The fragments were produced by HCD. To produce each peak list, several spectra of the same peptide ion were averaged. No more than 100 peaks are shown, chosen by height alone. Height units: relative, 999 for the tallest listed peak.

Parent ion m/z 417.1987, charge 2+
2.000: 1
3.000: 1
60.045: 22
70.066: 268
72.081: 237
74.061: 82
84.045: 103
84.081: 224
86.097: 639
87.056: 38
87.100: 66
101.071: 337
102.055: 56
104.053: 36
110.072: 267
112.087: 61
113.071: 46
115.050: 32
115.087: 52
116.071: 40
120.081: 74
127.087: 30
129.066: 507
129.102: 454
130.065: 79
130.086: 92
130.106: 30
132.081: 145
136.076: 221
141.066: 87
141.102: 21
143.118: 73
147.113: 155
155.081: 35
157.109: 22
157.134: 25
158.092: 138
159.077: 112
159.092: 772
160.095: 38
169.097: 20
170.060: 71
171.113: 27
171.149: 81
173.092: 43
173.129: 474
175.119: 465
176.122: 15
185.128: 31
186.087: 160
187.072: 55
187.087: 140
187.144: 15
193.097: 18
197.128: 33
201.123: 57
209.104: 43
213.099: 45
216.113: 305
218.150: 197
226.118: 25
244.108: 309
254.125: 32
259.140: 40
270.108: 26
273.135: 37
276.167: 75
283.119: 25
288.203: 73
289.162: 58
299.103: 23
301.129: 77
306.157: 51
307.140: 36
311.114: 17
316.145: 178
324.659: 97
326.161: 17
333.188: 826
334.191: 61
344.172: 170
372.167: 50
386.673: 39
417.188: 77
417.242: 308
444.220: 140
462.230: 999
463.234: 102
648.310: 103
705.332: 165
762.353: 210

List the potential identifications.
AGGWEGTR
Est. probability: 99%

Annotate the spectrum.
T immonium	74.06
E-H2O immonium	84.05
internal GG-CO	87.06
a2+	101.07
E immonium	102.06
R-NH3 immonium	112.09
internal GG	115.05
b2+	129.07
internal GT-H2O	141.07
y1-H2O+	157.11
a3+	158.09
internal GT	159.08
W immonium	159.09
W immonium iso1	160.10
y1+	175.12
y1+ iso1	176.12
b3+	186.09
internal EG	187.07
internal GW-CO	216.11
internal GW	244.11
y2-NH3+	259.14
y2+	276.17
internal GGW	301.13
y5-NH3++	316.15
y5++	324.66
y3+	333.19
y3+ iso1	334.19
a4+	344.17
b4+	372.17
y4-H2O+	444.22
y4+	462.23
y4+ iso1	463.23
y5+	648.31
y6+	705.33
y7+	762.35

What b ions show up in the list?
b2, b3 and b4.

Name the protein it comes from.
Flavohemoprotein (hmp, P24232), residues 146 to 153.

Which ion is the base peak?
The peak at m/z 462.230 is y4+: the last 4 residues (EGTR), charge 1+.